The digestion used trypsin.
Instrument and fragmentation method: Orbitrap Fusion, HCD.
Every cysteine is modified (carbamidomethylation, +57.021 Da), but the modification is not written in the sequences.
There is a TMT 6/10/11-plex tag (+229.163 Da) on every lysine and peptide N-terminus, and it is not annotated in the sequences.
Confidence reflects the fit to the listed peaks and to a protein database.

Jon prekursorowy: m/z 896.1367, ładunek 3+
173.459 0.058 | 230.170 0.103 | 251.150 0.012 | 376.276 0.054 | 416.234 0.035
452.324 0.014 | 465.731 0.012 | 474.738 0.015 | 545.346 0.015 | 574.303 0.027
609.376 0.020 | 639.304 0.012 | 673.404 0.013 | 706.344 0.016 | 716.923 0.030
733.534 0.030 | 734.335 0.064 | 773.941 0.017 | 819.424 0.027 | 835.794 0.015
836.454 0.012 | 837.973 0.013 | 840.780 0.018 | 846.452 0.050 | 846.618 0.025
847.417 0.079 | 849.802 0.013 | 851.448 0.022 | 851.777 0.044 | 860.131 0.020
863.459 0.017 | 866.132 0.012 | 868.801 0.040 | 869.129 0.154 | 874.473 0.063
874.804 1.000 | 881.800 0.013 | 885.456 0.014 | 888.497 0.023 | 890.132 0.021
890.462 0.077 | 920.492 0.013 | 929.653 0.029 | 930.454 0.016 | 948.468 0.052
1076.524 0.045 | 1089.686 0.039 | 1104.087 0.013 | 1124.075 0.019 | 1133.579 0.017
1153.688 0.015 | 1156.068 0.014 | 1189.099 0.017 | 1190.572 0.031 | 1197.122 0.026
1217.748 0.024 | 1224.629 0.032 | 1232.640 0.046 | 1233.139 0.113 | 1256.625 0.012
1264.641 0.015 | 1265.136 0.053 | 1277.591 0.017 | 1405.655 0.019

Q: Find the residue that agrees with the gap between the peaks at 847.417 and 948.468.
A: The two peaks differ by 101.051; this matches threonine (T), residue mass 101.048.

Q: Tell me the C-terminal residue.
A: K, that is, lysine.

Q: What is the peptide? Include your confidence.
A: GEGTCITQNSQQCM(+15.99)LKK
Confidence: 0.99

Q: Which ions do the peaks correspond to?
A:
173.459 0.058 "?" | 230.170 0.103 "whole tag" | 251.150 0.012 "?" | 376.276 0.054 "y1" | 416.234 0.035 "b2"
452.324 0.014 "?" | 465.731 0.012 "?" | 474.738 0.015 "?" | 545.346 0.015 "?" | 574.303 0.027 "b4"
609.376 0.020 "?" | 639.304 0.012 "?" | 673.404 0.013 "?" | 706.344 0.016 "a5" | 716.923 0.030 "?"
733.534 0.030 "y2" | 734.335 0.064 "b5" | 773.941 0.017 "?" | 819.424 0.027 "a6" | 835.794 0.015 "?"
836.454 0.012 "?" | 837.973 0.013 "?" | 840.780 0.018 "?" | 846.452 0.050 "?" | 846.618 0.025 "y3"
847.417 0.079 "b6" | 849.802 0.013 "?" | 851.448 0.022 "?" | 851.777 0.044 "?" | 860.131 0.020 "?"
863.459 0.017 "?" | 866.132 0.012 "?" | 868.801 0.040 "?" | 869.129 0.154 "?" | 874.473 0.063 "?"
874.804 1.000 "parent-CH4SO(3+)" | 881.800 0.013 "?" | 885.456 0.014 "?" | 888.497 0.023 "y11-CH4SO(2+)" | 890.132 0.021 "parent-H2O(3+)"
890.462 0.077 "parent-NH3(3+)" | 920.492 0.013 "y11(2+)" | 929.653 0.029 "y4-CH4SO" | 930.454 0.016 "b7-H2O" | 948.468 0.052 "b7"
1076.524 0.045 "b8" | 1089.686 0.039 "y5-CH4SO" | 1104.087 0.013 "?" | 1124.075 0.019 "?" | 1133.579 0.017 "?"
1153.688 0.015 "y5" | 1156.068 0.014 "b16(2+)" | 1189.099 0.017 "?" | 1190.572 0.031 "b9" | 1197.122 0.026 "?"
1217.748 0.024 "y6-CH4SO" | 1224.629 0.032 "?" | 1232.640 0.046 "?" | 1233.139 0.113 "?" | 1256.625 0.012 "?"
1264.641 0.015 "?" | 1265.136 0.053 "?" | 1277.591 0.017 "b10" | 1405.655 0.019 "b11"

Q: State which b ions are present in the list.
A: b2, b4, b5, b6, b7, b8, b9, b10, b11 and b16.

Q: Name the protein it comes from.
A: Acrosomal protein SP-10 (ACRV1, P26436), residues 205 to 221.

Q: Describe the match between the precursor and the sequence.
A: Using the theoretical m/z of 896.1358, one obtains an error of +1.0 ppm.